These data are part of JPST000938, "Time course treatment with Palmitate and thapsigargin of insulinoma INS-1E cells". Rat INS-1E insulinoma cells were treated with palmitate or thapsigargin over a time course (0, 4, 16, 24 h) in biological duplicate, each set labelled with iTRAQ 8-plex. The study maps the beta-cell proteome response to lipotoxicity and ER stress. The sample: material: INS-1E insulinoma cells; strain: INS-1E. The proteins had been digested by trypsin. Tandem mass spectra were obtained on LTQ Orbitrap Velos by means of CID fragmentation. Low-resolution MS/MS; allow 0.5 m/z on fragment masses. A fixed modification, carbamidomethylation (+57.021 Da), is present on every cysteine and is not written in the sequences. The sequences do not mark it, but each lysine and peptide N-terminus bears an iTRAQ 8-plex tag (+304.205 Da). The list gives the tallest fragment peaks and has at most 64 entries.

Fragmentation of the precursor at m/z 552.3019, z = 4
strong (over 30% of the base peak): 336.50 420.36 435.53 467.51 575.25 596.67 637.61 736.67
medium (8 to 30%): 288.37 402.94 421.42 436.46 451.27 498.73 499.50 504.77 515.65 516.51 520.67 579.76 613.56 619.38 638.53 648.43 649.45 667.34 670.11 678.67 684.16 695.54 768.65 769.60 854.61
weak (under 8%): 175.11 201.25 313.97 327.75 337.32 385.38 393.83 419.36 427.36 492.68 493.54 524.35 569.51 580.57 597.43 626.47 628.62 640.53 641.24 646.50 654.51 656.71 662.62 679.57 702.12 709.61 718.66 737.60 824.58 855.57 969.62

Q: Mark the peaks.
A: 175.11 y1 +R, 288.37 y2 +L, 336.50 y5(2+) +INR, 467.51 y7(2+) +M(+15.99)D, 520.67 y12(3+), 596.67 y14(3+) +LD, 420.36 b1 +D, 648.43 b3 +LD, 402.94 b4(2+) +R, 637.61 b8(2+), 768.65 b10(2+) +M(+15.99)D, 427.36 y3-17, 654.51 y5-17, 579.76 b7(2+) or y9-18(2+), 421.42 b1 isotope, 649.45 b3 isotope

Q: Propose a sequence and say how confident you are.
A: {"DLDRLLQDM(+15.99)DINRLR": 0.99}

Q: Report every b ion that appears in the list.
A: b1, b3, b4, b8 and b10.

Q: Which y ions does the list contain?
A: y1, y2, y5, y7, y12 and y14.

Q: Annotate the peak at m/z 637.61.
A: Ion: b8(2+). m/z: 637.61. Corresponds to the first 8 residues (DLDRLLQD), charge 2+.